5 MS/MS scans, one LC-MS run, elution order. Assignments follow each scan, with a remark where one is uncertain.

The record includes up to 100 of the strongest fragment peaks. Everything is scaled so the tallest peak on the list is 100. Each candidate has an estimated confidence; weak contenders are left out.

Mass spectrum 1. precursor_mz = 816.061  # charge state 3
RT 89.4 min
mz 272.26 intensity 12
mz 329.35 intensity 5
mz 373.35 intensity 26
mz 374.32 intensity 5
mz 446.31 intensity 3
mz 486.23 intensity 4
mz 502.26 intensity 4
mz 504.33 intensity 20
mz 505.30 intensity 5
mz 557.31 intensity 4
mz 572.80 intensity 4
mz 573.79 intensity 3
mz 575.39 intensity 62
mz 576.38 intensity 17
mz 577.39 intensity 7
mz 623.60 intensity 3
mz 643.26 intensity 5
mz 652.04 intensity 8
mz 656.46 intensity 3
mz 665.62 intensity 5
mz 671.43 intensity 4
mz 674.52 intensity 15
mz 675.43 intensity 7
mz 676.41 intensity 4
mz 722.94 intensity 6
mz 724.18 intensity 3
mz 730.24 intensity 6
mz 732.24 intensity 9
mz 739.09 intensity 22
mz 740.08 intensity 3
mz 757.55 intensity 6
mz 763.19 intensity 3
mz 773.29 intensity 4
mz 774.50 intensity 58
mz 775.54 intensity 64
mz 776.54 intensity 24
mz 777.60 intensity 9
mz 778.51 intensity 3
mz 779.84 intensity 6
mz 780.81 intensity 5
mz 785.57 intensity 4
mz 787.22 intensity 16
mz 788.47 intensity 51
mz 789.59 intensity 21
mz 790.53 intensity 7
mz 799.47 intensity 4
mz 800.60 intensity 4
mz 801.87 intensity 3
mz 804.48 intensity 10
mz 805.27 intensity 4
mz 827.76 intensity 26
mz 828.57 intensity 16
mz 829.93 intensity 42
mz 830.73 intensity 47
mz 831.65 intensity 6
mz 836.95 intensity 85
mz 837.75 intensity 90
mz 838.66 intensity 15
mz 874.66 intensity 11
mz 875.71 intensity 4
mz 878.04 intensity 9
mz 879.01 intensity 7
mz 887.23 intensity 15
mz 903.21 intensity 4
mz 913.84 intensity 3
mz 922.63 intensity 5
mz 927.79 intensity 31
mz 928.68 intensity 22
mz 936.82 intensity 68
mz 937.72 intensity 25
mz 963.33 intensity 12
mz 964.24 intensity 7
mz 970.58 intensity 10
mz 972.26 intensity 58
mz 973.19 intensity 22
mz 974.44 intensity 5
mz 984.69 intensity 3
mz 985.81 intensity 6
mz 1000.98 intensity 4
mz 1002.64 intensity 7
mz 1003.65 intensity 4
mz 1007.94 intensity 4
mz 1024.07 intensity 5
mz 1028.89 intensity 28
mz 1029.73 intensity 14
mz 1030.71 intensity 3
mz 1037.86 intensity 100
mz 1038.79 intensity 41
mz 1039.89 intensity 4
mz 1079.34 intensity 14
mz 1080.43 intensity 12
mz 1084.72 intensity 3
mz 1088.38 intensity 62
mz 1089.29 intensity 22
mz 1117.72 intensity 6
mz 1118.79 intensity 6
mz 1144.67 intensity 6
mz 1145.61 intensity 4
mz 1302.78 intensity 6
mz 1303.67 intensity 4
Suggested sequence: RQEC(cam)SIPVC(pam)GQDQVTVAMTPR
Confidence: highly likely
Ion assignments:
- 272.26: y2
- 373.35: y3
- 374.32: y3 13C
- 504.33: y4
- 505.30: y4 13C
- 575.39: y5
- 576.38: y5 13C
- 623.60: y11(2+)
- 652.04: y12(2+)
- 674.52: y6
- 675.43: y6 13C
- 722.94: b12(2+)
- 739.09: y13(2+)
- 774.50: b6
- 775.54: y7
- 776.54: y7 13C
- 787.22: b13(2+)
- 788.47: y14(2+)
- 874.66: y8
- 875.71: y8 13C
- 878.04: b15-H2O(2+)
- 887.23: b15(2+)
- 936.82: b16(2+)
- 970.58: b8
- 972.26: b17(2+)
- 984.69: y9-H2O
- 1002.64: y9
- 1003.65: y9 13C
- 1037.86: b18(2+)
- 1079.34: b19-H2O(2+)
- 1088.38: b19(2+)
- 1117.72: y10
- 1144.67: b9
- 1302.78: y12
- 1303.67: y12 13C

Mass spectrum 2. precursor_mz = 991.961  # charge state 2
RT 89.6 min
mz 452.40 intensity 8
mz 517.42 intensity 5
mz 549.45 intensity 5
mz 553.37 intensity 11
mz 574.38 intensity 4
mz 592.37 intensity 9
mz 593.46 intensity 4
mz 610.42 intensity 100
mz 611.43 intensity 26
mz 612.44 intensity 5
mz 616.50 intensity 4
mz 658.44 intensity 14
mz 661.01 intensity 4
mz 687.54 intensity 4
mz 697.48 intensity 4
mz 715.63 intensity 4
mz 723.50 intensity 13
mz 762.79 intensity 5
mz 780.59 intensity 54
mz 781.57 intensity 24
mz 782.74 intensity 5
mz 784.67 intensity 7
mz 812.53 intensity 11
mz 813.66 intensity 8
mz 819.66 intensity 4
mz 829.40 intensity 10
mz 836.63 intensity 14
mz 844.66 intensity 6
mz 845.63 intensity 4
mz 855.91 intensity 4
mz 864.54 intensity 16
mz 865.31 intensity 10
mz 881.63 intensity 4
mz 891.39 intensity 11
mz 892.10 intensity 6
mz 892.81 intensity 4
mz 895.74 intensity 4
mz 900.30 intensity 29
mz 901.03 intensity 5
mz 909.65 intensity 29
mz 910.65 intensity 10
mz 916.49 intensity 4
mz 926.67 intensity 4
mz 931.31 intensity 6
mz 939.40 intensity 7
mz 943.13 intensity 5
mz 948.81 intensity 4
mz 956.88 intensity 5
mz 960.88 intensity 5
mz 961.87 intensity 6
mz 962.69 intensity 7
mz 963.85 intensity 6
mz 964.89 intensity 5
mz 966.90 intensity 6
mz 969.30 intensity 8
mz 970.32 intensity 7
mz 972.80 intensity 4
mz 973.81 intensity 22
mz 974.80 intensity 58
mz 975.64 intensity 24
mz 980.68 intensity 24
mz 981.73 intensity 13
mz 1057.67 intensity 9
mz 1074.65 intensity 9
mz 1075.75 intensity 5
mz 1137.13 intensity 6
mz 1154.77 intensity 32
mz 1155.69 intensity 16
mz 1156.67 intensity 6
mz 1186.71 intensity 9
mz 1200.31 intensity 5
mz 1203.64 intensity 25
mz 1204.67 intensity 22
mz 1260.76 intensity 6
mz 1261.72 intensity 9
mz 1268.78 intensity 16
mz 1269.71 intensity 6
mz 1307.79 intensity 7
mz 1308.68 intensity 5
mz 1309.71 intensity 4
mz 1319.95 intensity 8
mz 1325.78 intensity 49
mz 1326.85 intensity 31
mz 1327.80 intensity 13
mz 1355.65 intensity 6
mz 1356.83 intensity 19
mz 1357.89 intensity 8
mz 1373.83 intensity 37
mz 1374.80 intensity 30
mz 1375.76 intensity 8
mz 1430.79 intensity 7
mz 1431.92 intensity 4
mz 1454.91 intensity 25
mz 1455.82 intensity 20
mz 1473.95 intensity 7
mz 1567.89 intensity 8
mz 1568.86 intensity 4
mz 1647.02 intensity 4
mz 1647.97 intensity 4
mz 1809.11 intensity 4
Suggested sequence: LAAC(cam)LEGNC(pam)AEGLGTNYR
Confidence: highly likely
Ion assignments:
- 452.40: y3
- 553.37: y4
- 592.37: y5-H2O
- 610.42: y5
- 611.43: y5 13C
- 658.44: b6
- 687.54: a7
- 697.48: b7-H2O
- 715.63: b7
- 723.50: y6
- 780.59: y7
- 781.57: y7 13C
- 784.67: y14(2+)
- 812.53: b8-NH3
- 864.54: y15(2+)
- 900.30: y16(2+)
- 909.65: y8
- 910.65: y8 13C
- 962.69: y9-H2O
- 980.68: y9
- 981.73: y9 13C
- 1057.67: b10-NH3
- 1074.65: b10
- 1075.75: b10 13C
- 1154.77: y10
- 1155.69: y10 13C
- 1186.71: b11-NH3
- 1203.64: b11
- 1204.67: b11 13C
- 1260.76: b12
- 1268.78: y11
- 1269.71: y11 13C
- 1307.79: y12-H2O
- 1325.78: y12
- 1326.85: y12 13C
- 1356.83: b13-NH3
- 1357.89: b13-NH3 13C
- 1373.83: b13
- 1374.80: b13 13C
- 1430.79: b14
- 1431.92: b14 13C
- 1454.91: y13
- 1455.82: y13 13C
- 1567.89: y14
- 1568.86: y14 13C
- 1809.11: b17

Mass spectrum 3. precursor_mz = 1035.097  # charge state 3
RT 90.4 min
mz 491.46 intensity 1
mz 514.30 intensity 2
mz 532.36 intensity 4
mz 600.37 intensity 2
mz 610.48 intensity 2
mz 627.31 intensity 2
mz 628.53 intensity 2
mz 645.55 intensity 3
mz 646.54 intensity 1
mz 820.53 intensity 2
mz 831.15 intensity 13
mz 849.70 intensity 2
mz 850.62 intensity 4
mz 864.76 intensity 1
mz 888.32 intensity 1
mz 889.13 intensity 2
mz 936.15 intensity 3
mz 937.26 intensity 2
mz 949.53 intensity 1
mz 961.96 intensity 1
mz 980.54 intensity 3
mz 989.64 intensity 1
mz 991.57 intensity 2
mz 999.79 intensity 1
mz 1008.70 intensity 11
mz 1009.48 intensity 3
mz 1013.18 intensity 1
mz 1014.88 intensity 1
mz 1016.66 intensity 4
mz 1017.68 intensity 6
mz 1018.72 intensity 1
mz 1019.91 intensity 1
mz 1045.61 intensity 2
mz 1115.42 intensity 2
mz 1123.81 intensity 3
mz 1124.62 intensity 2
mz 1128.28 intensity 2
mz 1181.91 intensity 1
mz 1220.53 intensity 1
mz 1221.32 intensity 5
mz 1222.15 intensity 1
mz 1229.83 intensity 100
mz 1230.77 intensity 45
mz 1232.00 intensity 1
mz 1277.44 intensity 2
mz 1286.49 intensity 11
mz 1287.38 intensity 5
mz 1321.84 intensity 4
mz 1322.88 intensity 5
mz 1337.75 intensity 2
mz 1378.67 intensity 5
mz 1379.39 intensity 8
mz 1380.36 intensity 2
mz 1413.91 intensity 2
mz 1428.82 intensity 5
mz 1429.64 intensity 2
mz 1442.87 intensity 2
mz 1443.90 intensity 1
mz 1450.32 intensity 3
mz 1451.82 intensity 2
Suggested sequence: SC(cam)VNAIPDQC(cam)SPLPC(cam)N(deam)EDGYMSC(cam)KDGK
Confidence: about even
Close rivals: SC(cam)VNAIPDQC(cam)SPLPC(cam)NEDGYMSC(cam)KDGK with an M+1 precursor (less likely); SC(cam)VNAIPDQ(deam)C(cam)SPLPC(cam)NEDGYMSC(cam)KDGK (less likely)
Ion assignments (best match):
- 532.36: b5
- 628.53: b6-NH3
- 831.15: y14(2+)
- 850.62: b15(2+)
- 1221.32: y21-H2O(2+)
- 1229.83: y21(2+)
- 1286.49: y22(2+)
- 1379.39: y24(2+)
- 1428.82: y25(2+)
- 1442.87: b13
- 1443.90: b13 13C

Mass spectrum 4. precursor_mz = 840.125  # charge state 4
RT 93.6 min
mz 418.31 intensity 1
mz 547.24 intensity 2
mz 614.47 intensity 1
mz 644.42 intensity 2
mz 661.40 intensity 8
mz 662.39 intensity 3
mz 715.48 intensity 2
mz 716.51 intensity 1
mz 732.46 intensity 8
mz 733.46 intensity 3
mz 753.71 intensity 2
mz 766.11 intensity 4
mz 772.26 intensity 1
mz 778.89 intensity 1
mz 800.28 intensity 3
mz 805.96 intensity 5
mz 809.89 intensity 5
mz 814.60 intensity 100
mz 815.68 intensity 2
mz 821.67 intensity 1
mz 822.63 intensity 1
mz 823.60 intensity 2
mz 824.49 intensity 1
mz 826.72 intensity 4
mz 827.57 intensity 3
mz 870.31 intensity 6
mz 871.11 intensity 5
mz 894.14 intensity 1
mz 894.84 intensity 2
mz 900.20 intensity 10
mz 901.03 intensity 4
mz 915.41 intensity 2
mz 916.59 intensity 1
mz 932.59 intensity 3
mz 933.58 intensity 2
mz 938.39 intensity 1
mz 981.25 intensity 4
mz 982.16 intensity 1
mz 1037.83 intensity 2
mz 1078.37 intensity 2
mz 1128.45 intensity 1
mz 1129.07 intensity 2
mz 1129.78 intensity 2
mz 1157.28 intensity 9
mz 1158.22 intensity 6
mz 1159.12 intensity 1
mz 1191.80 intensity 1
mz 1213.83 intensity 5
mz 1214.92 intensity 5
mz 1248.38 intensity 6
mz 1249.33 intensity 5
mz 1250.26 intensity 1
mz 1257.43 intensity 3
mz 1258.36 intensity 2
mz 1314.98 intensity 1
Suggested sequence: MVQEQC(cam)C(cam)HSQLEE(me)LHC(cam)ATGISLANEQDR
Confidence: less likely
Close rivals: MVQE(me)QC(cam)C(cam)HSQLEELHC(cam)ATGISLANEQDR (less likely); MVQEQC(cam)C(cam)HSQLE(me)ELHC(cam)ATGISLANEQDR (less likely)
The fragments leave the site open.
Ion assignments (best match):
- 547.24: y4
- 644.42: y5-NH3
- 661.40: y5
- 662.39: y5 13C
- 715.48: y6-NH3
- 716.51: y6-NH3 13C
- 732.46: y6
- 733.46: y6 13C
- 900.20: b23(3+)
- 932.59: y8
- 933.58: y8 13C
- 1157.28: b19(2+)
- 1213.83: b20(2+)
- 1257.43: b21(2+)

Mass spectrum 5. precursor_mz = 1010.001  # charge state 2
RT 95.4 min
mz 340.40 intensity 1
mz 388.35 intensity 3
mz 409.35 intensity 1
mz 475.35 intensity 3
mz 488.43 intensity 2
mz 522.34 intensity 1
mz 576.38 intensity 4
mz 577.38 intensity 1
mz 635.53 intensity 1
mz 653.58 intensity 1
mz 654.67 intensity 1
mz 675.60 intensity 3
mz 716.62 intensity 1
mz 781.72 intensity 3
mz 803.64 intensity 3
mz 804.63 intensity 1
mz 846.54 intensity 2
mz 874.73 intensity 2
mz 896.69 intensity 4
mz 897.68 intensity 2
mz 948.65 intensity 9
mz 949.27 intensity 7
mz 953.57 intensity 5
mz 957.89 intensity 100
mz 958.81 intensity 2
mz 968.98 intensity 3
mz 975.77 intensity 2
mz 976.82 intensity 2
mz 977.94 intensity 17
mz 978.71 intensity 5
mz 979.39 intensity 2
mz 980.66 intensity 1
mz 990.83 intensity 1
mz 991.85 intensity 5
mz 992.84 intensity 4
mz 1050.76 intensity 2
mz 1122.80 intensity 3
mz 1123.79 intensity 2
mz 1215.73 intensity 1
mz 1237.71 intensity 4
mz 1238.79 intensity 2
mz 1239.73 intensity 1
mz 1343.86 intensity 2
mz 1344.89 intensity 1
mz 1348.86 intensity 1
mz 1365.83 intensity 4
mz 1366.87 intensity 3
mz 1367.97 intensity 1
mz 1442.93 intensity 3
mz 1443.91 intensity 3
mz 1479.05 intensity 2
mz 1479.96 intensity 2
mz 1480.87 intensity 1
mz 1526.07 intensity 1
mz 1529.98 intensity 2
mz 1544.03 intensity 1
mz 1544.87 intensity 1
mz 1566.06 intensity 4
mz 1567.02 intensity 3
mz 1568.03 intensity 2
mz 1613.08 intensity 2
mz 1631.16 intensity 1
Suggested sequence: IPEISIQDM(ox)TAQ(deam)VTSPSGK
Confidence: about even
Close rivals: IPEISIQDM(ox)TAQVTSPSGK with an M+1 precursor (less likely); IPEISIQ(deam)DM(ox)TAQVTSPSGK (less likely)
Ion assignments (best match):
- 388.35: y4
- 475.35: y5
- 576.38: y6
- 577.38: y6 13C
- 675.60: y7
- 781.72: b7
- 896.69: b8
- 897.68: b8 13C
- 953.57: y18(2+)
- 976.82: y10
- 1479.96: y14
- 1480.87: y14 13C

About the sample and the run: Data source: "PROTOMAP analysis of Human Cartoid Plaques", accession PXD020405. The sample was taken from Homo sapiens. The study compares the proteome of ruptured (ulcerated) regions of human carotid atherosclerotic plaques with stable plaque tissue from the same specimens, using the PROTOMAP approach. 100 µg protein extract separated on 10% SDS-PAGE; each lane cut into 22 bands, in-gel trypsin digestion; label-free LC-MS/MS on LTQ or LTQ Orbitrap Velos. Conditions of this sample: material: carotid atherosclerotic plaque tissue; clinical group: carotid atherosclerosis; method: SDS-PAGE in-gel tryptic digest, label-free LC-MS/MS; fraction: gel band 6. Digested with trypsin. Fragmentation = CID. Fragment tolerance: 0.5 m/z.